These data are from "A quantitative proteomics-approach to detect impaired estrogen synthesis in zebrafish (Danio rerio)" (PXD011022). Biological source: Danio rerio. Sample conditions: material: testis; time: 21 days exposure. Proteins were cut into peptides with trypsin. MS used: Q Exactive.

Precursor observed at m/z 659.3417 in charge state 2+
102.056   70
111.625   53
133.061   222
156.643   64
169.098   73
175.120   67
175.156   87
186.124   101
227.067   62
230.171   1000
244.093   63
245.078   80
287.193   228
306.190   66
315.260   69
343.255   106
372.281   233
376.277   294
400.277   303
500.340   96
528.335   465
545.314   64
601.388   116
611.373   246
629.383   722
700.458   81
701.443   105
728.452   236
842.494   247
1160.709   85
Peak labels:
mz,ion
133.061,y1 +N
287.193,b1 +(+229.16)-G
400.277,b2 +L
528.335,b3 +Q
629.383,b4 +T
728.452,b5 +V
842.494,b6 +N
244.093,y2-H2O
245.078,y2-NH3
611.373,b4-H2O
372.281,a2
500.340,a3
601.388,a4
700.458,a5
102.056,imm E
230.171,tag ion
Suggested sequence: (+229.16)-GLQTVNVDEN
Posterior probability: 0.99
Elemental formula: C52[13C]4H93N14[15N]O21; Calculated mass: 1316.6775 Da; Precursor mass error: -6.6 ppm; Intensity explained: 77%; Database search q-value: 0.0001; From protein: Large ribosomal subunit protein eL31 (rpl31, Q24JV3); Organism: Danio rerio; Observed mass: 1316.669 Da